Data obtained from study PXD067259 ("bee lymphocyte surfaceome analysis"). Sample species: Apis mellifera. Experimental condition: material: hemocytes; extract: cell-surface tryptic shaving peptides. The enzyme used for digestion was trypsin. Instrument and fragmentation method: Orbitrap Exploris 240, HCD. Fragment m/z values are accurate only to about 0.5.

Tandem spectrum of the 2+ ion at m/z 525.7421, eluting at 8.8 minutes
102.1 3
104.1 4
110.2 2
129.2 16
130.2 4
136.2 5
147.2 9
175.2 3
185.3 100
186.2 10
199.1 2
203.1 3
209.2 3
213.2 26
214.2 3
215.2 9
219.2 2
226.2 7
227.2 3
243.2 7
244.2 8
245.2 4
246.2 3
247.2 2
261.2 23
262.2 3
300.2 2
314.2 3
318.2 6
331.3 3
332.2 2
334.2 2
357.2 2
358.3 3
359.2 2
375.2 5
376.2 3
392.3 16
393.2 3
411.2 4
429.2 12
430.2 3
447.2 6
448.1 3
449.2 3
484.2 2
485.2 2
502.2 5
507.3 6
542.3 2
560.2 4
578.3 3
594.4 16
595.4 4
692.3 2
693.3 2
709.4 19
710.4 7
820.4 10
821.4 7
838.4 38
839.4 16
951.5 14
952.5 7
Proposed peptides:
- VLEDSDMNK: almost certain, 99%
Mods: none | Chemical formula: C42H71N11O18S | Error: -0.3 ppm | Cleavages seen: 8 of 8 | Taxon: Apis mellifera | Observed mass: 1049.470 Da
Annotation: 104.1 imm(M) | 129.2 y1-H2O | 147.2 y1 | 185.3 a2 | 213.2 b2 | 243.2 y2-H2O | 244.2 y2-NH3 | 261.2 y2 | 375.2 y3-NH3 | 392.3 y3 | 393.2 y3 iso1 | 507.3 y4 | 594.4 y5 | 595.4 y5 iso1 | 692.3 y6-NH3 | 709.4 y6 | 710.4 y6 iso1 | 820.4 y7-H2O | 838.4 y7 | 839.4 y7 iso1 | 951.5 y8 | 952.5 y8 iso1